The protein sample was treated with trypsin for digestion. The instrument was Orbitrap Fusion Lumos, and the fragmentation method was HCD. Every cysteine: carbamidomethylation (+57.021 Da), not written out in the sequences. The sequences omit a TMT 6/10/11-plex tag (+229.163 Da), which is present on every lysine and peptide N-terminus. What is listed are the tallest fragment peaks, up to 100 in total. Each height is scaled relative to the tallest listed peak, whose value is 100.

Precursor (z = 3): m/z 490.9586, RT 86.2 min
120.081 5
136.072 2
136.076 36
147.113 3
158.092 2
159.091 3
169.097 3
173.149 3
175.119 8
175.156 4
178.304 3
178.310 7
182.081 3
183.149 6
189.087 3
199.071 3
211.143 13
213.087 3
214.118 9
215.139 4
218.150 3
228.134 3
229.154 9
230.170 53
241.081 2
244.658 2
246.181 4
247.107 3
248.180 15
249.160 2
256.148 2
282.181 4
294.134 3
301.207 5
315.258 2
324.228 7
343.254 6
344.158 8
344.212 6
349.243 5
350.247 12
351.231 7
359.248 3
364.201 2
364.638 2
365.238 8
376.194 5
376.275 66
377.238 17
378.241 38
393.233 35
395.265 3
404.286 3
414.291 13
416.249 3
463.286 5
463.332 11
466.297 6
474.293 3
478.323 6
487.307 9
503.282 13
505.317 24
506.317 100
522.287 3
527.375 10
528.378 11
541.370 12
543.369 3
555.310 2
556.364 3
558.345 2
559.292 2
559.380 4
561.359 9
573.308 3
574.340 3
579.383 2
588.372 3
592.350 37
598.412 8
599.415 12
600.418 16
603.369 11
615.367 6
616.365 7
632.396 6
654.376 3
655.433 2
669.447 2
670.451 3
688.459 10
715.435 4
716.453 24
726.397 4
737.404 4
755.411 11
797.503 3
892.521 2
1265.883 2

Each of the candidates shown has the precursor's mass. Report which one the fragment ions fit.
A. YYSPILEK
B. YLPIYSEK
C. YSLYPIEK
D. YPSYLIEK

Select B (YLPIYSEK). Matched b and y ions: 3 for A, 8 for B, 3 for C and 3 for D.

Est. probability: 99%
Peak annotations:
b2 506.32
y1 376.28
whole tag 230.17
y3 592.35
imm(Y) 136.08
b1 393.23
b4 716.45
y2 505.32
int LP 211.14
y4 755.41
b3 603.37
a4 688.46
y2-H2O 487.31
a1 365.24
int LPI 324.23
int LP-CO 183.15
a2 478.32
y4-H2O 737.40
y3-H2O 574.34
y1-NH3 359.25